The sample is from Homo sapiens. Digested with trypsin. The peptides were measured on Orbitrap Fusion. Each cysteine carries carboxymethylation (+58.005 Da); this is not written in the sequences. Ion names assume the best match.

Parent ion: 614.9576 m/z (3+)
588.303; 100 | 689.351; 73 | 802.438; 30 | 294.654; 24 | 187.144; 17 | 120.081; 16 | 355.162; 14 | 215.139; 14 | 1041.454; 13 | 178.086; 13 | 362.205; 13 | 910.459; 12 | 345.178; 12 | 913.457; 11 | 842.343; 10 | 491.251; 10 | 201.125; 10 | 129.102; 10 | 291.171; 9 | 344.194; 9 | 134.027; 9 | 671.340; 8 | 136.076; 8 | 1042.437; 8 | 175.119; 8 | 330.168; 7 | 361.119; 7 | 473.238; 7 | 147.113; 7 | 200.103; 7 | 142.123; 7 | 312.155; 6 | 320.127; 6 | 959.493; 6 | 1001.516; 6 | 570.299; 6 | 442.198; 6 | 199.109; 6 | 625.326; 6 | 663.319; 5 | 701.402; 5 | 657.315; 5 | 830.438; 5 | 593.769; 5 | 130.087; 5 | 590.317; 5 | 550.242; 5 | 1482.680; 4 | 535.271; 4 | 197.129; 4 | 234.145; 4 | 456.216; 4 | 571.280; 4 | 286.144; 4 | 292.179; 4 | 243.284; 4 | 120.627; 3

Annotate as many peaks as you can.
120.081 immonium F, 129.102 y1-H2O, 130.087 y1-NH3, 147.113 y1, 187.144 a2, 197.129 b2-H2O, 199.109 internal TP, 200.103 internal AQ, 215.139 b2, 234.145 y2, 286.144 y5-NH3^2, 294.654 y5^2, 312.155 b3-H2O, 320.127 internal DFG, 330.168 b3, 344.194 y3-H2O, 345.178 y6^2, 355.162 internal PEQ, 361.119 internal CAQ, 362.205 y3, 442.198 internal PEQS, 473.238 y4-H2O, 491.251 y4, 570.299 y5-H2O, 571.280 y5-NH3, 588.303 y5, 663.319 b6-H2O, 671.340 y6-H2O, 689.351 y6, 802.438 y7, 842.343 b7, 913.457 y8-NH3, 1001.516 y9, 1041.454 b9

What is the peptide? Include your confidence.
LTDFGFCAQITPEQSK
ID confidence: high, 99%

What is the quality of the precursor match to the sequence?
Calculated m/z 614.9575 implies an error of +0.2 ppm.

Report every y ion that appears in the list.
y1, y2, y3, y4, y5, y6, y7 and y9.

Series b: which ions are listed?
b2, b3, b7 and b9.

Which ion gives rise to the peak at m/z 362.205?
For m/z 362.205, the assignment is y3: the last 3 residues (QSK), charge 1+.